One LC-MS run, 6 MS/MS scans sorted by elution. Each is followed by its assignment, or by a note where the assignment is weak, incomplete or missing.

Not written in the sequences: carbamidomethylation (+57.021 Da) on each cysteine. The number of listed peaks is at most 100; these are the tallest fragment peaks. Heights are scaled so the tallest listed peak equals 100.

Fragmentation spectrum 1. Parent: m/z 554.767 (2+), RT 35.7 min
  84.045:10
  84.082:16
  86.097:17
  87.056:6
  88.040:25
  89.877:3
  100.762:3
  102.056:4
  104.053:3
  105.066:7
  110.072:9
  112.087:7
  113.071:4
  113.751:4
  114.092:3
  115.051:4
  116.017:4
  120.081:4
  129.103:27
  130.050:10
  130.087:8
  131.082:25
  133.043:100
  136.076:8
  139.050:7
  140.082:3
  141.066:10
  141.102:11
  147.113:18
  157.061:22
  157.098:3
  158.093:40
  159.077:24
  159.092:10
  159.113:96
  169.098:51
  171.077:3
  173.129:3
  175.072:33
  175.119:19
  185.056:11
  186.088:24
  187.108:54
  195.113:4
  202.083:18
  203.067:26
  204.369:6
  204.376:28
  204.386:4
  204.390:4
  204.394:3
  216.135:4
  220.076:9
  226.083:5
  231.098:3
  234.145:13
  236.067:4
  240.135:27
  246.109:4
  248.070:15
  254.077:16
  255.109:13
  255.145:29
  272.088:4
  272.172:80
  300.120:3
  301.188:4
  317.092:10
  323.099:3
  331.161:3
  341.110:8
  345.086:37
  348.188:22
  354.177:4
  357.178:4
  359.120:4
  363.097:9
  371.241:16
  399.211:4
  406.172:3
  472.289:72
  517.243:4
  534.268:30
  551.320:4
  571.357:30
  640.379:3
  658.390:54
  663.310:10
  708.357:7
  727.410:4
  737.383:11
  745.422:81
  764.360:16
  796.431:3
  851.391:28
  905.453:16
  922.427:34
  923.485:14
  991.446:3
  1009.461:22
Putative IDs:
* DSCSSVTVPR at M+1 | 0.90
Identified fragments: 88.040 [a1], 112.087 [imm. R-NH3], 133.043 [imm. C(cam)], 158.093 [y1-NH3], 175.072 [a2], 175.119 [y1], 185.056 [b2-H2O], 203.067 [b2], 255.145 [y2-NH3], 272.172 [y2], 345.086 [b3-H2O], 363.097 [b3], 371.241 [y3], 472.289 [y4], 571.357 [y5], 640.379 [y6-H2O], 658.390 [y6], 727.410 [y7-H2O], 745.422 [y7], 905.453 [y8]

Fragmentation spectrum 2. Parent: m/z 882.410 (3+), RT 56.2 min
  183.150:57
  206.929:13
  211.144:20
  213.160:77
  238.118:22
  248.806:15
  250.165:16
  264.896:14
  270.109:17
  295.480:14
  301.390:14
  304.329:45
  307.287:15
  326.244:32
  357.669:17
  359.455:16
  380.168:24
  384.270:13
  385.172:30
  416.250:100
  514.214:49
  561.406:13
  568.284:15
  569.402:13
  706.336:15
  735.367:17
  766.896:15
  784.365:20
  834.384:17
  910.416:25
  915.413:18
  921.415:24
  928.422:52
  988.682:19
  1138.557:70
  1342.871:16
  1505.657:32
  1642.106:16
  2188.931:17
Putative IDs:
* ESEKDEPLPLPSAEEASSSDEPATK at M+2 | 0.60
Identified fragments: 385.172 [PSAE internal], 416.250 [y4], 514.214 [PSAEE internal], 834.384 [y8], 910.416 [b8-H2O], 921.415 [y9], 928.422 [b8], 1138.557 [b10], 1505.657 [y15]

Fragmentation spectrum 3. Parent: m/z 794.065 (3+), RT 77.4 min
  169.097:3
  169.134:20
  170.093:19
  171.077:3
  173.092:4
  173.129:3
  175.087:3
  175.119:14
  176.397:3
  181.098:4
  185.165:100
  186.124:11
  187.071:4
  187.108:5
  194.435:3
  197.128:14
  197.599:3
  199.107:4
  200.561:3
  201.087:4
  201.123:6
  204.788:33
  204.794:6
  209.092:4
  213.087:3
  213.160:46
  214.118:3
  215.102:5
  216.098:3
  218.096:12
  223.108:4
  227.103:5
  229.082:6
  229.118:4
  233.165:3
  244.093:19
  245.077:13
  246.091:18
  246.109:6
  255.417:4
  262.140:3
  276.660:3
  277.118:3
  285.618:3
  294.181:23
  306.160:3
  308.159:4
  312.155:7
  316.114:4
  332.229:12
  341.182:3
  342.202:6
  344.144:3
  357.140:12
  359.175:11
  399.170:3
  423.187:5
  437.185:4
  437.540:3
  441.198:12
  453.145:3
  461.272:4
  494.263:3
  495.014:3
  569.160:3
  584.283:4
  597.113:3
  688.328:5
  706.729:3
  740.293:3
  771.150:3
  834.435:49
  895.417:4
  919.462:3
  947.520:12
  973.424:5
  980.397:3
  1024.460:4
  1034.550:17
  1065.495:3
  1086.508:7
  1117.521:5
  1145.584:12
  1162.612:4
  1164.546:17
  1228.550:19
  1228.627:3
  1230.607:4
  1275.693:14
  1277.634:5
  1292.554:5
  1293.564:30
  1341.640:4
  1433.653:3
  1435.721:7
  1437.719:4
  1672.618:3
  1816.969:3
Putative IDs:
* LVEPVDEYCIQSLPEFEGKK | 0.99
Identified fragments: 185.165 [a2], 213.160 [b2], 312.155 [PVD internal], 332.229 [y3], 342.202 [b3], 344.144 [VDE internal], 437.185 [YCI internal], 441.198 [EPVD internal], 453.145 [EYC internal], 461.272 [y4], 688.328 [PEFEGK internal], 834.435 [y7], 947.520 [y8], 1034.550 [y9], 1145.584 [y10-NH3], 1162.612 [y10], 1275.693 [y11], 1433.653 [b12], 1435.721 [y12]

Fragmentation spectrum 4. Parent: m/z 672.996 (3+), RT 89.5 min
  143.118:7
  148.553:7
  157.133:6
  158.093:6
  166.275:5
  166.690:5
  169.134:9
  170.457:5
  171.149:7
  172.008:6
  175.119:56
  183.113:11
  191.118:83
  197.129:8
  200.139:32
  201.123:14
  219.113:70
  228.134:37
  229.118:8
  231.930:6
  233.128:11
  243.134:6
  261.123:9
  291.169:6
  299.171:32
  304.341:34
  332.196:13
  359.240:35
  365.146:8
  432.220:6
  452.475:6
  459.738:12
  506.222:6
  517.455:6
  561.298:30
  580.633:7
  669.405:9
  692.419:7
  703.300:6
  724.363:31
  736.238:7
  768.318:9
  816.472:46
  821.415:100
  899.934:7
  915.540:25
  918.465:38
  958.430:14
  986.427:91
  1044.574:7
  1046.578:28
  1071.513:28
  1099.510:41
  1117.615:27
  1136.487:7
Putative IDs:
* AFLLECTELPPYSDAIR with a sodium ion in place of a proton (+21.982 Da) (unlocalised) | 0.90
Identified fragments: 158.093 [y1-NH3], 175.119 [y1], 191.118 [a2], 219.113 [b2], 233.128 [PY-CO internal], 243.134 [EL internal], 261.123 [PY internal], 332.196 [b3], 359.240 [y3], 459.738 [y8++], 561.298 [y5], 724.363 [y6], 821.415 [y7], 899.934 [y15++], 918.465 [y8], 958.430 [a8], 986.427 [b8], 1071.513 [a9], 1099.510 [b9]

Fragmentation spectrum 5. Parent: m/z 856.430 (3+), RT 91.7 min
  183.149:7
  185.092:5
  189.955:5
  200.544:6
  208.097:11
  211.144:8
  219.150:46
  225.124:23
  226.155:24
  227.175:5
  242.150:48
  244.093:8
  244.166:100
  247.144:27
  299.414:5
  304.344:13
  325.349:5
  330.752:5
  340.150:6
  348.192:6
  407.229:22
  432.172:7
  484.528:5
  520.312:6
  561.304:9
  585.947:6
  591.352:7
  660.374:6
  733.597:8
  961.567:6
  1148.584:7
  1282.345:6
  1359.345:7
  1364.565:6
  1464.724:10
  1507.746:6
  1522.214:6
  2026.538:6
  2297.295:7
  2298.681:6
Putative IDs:
* LQDDFGETAIRDEDVLSAALYPK at M+1 | 0.90
Identified fragments: 225.124 [b2-NH3], 226.155 [y2-H2O], 242.150 [b2], 244.093 [QD internal], 244.166 [y2], 340.150 [b3-NH3], 348.192 [ALY internal], 407.229 [y3], 520.312 [y4], 591.352 [y5], 961.567 [y9]

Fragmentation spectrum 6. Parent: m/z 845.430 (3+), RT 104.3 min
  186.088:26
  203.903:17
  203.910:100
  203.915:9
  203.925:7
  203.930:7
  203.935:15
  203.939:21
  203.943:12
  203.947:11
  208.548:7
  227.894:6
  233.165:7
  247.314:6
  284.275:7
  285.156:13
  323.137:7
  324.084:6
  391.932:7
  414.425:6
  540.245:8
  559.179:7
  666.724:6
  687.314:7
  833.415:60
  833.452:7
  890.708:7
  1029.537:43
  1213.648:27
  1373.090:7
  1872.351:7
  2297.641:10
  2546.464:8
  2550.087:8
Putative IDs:
* ANVM[Oxidation]LLAAEFEDALPVPEQGQFK at M+1 | 0.60
Identified fragments: 186.088 [b2], 285.156 [b3], 540.245 [PEQGQ internal], 687.314 [PEQGQF internal], 833.415 [y7], 1029.537 [y9], 1213.648 [y11]

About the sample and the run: The digestion used trypsin. Instrument for these spectra: Q Exactive.